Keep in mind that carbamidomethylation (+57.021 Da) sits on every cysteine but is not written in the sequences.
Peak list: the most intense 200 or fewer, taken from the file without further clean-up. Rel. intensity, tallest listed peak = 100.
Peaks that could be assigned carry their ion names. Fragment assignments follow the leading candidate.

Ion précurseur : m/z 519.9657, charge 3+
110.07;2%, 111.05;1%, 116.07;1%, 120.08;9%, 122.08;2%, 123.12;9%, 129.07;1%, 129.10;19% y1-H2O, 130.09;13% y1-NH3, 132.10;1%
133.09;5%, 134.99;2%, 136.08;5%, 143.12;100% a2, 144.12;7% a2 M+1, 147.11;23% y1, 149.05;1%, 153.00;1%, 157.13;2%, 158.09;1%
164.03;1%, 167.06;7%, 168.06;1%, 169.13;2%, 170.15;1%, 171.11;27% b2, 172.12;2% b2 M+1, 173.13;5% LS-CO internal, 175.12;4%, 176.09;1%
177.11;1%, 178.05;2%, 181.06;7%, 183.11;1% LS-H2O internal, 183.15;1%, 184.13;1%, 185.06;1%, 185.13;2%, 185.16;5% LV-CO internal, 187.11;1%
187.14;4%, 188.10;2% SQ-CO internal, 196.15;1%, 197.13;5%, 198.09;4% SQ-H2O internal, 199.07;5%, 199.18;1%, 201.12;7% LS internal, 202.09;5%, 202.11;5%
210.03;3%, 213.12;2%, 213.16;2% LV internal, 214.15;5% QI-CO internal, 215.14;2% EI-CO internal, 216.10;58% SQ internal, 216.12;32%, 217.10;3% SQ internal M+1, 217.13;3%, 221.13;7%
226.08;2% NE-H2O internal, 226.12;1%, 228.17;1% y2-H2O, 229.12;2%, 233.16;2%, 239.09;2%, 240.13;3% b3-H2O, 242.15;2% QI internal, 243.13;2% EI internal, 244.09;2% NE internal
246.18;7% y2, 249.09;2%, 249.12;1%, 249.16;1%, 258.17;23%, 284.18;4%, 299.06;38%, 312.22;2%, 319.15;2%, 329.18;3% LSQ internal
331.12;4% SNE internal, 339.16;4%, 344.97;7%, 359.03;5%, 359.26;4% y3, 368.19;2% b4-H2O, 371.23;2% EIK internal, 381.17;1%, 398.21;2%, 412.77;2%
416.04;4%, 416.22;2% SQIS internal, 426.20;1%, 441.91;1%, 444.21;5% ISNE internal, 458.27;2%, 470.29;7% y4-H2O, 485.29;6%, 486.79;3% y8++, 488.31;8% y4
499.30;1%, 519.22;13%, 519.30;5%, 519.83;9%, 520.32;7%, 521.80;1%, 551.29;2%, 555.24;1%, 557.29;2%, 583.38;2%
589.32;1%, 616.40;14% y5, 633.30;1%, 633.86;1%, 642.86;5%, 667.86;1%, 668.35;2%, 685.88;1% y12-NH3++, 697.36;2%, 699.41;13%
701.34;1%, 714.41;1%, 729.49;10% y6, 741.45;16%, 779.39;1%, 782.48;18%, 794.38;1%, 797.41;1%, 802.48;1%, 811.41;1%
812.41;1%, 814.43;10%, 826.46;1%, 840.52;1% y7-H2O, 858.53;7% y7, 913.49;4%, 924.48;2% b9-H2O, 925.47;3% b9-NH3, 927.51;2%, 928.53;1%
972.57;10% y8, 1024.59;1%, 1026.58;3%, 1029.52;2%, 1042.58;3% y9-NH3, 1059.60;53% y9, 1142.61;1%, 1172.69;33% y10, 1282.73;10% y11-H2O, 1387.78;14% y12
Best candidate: GLSQISNEIKELVK
Assignment confidence: 99%
Alternatives: none in contention
Matched intensity: 56%
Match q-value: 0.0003
Source protein: Dihydrolipoyllysine-residue acetyltransferase component of pyruvate dehydrogenase complex, mitochondrial (LAT1, P12695)
Residues: 366-379
Taxon: Saccharomyces cerevisiae
Stretches of unproven order: G1-L2, S3-Q4

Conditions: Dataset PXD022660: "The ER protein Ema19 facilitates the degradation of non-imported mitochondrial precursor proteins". Organisms in this study: Chlamydomonas reinhardtii and Saccharomyces cerevisiae. Recorded for this sample: material: cell lysate; medium: full medium with 2% glucose; extract: GFP-Trap co-immunoprecipitation, on-bead tryptic digest. Digestion protease: trypsin. What were the spectra measured on? Q Exactive HF. The software merged each recognised isotope cluster into one peak at charge 1.